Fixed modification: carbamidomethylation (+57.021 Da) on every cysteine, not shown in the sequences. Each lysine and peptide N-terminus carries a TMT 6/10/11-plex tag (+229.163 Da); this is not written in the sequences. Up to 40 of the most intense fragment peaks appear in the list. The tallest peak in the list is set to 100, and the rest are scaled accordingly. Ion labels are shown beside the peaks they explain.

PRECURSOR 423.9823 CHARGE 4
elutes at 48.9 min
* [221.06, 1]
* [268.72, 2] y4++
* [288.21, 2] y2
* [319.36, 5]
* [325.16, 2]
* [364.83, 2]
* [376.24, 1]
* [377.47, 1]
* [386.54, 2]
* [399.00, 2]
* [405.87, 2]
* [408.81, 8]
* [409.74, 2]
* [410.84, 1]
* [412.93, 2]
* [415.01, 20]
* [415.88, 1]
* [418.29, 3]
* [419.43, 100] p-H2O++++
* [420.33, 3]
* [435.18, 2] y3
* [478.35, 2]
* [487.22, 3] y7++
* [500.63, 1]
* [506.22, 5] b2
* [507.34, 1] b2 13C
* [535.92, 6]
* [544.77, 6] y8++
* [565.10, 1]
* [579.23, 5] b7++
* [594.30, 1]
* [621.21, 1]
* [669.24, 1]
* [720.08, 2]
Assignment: YLVDHYHTFLR, confident
Modifications: only the fixed ones | Monoisotopic mass: 1691.8987 Da | Mass error: +0.8 ppm | Bond coverage: 6 of 10 | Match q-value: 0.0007

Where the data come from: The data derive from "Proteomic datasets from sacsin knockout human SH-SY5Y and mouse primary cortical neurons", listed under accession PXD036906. The analysed material came from Mus musculus. The proteins underwent trypsin digestion. Fragment ions were generated by CID. Fragment masses are of low resolution, good to about 0.5 m/z.